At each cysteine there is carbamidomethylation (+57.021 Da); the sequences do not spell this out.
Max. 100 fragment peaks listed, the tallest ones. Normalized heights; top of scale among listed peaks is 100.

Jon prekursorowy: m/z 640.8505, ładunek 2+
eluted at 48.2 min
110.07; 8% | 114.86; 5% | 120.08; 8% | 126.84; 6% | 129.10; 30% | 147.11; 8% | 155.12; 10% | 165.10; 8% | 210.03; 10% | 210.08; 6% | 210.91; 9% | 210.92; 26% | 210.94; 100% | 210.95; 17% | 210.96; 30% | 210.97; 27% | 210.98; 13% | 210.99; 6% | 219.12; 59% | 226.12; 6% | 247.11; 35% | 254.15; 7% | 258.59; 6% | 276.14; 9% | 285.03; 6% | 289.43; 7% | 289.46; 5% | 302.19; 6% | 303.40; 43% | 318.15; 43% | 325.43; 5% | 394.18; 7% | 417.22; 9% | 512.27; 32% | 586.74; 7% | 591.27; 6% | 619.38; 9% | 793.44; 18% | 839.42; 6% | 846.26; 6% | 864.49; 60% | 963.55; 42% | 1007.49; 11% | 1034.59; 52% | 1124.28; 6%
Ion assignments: y1 +K = 147.11; y6 = 619.38; y8 +SS = 793.44; y9 +A = 864.49; y10 +V = 963.55; y11 +A = 1034.59; b2 +M(+15.99)V = 247.11; b3 +A = 318.15; b4 +V = 417.22; y1-H2O = 129.10; b3-CH4SO = 254.15; a2 = 219.12
ID: M(+15.99)VAVASSSGSLKK
Estimated probability: 99%
Formula: C53H97N15O19S
Matched intensity: 44%
Cleavages seen: 6 of 12
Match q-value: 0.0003
Source protein: Very long-chain-fatty-acid--CoA ligase bubblegum (bgm, Q9V3S9)
Taxon: Drosophila melanogaster
Precursor neutral mass: 1279.686 Da
Order not fixed by the main ion series: M1-V2, S8-K12

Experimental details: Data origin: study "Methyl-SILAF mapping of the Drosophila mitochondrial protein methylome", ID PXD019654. This sample is of Drosophila melanogaster origin. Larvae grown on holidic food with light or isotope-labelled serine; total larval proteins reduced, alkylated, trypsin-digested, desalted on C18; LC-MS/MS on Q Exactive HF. The protease here was trypsin. Fragment ions were generated by HCD.